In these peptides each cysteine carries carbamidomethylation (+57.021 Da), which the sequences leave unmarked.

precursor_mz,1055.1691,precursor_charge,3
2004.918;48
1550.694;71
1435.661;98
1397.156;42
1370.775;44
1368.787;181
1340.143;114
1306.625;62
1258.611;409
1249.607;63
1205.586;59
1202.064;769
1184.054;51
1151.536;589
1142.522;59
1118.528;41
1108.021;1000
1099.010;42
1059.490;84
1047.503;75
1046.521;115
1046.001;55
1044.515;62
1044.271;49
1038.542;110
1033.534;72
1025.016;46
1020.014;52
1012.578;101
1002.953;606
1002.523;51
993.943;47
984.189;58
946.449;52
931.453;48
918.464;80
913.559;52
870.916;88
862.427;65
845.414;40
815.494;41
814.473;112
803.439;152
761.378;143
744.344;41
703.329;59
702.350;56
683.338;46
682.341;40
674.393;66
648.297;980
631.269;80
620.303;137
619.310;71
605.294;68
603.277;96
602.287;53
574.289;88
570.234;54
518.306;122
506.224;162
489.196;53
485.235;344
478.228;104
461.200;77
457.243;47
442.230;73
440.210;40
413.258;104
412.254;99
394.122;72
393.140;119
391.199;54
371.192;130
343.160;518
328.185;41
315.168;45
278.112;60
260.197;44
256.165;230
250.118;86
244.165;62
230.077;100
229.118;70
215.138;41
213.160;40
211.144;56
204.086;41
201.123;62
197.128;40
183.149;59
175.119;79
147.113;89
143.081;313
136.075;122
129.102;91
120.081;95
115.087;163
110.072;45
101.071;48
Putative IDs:
  [Carbamyl]-VLDNYLTSPLPEEVDETSAEDEGVSQRK (0.99)
Formula: C133H211N35O54; Precursor mass error: +0.4 ppm; Protein: Chloride intracellular channel protein 1 (CLIC1, O00299); Organism: Homo sapiens; Stretches of unproven order: P11-V14, G23-V24, S25-R27
Peaks accounted for: 101.071 (Q immonium) | 115.087 (a1) | 129.102 (y1-18) | 136.075 (Y immonium) | 143.081 (b1) | 147.113 (y1) | 183.149 (internal PL-28) | 197.128 (internal LT-18) | 201.123 (internal LD-28) | 211.144 (internal PL) | 215.138 (internal LT) | 229.118 (internal LD) | 230.077 (internal DN) | 250.118 (internal NY-28) | 256.165 (b2) | 278.112 (internal NY) | 315.168 (internal VSQ) | 343.160 (internal LDN) | 371.192 (b3) | 391.199 (internal NYL) | 393.140 (internal DNY) | 457.243 (a4) | 485.235 (b4) | 506.224 (internal LDNY) | 518.306 (y4) | 620.303 (a5) | 631.269 (b5-17) | 648.297 (b5) | 674.393 (y6) | 761.378 (b6) | 803.439 (y7) | 845.414 (b7-17) | 862.427 (b7) | 918.464 (y8) | 931.453 (b8-18) | 993.943 (y18-18^2+) | 1002.953 (y18^2+) | 1046.521 (b9) | 1047.503 (y9) | 1059.490 (y19^2+) | 1099.010 (y20-18^2+) | 1108.021 (y20^2+) | 1118.528 (y10) | 1142.522 (y21-18^2+) | 1151.536 (y21^2+) | 1202.064 (y22^2+) | 1205.586 (y11) | 1249.607 (y23-18^2+) | 1258.611 (y23^2+) | 1306.625 (y12) | 1340.143 (y24^2+) | 1397.156 (y25^2+) | 1435.661 (y13) | 1550.694 (y14) | 2004.918 (y18)

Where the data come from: Origin (species): Homo sapiens. Conditions of this sample: material: cell line; strain: 59M. Enzymatic digestion was performed using trypsin. The method of fragmentation was HCD.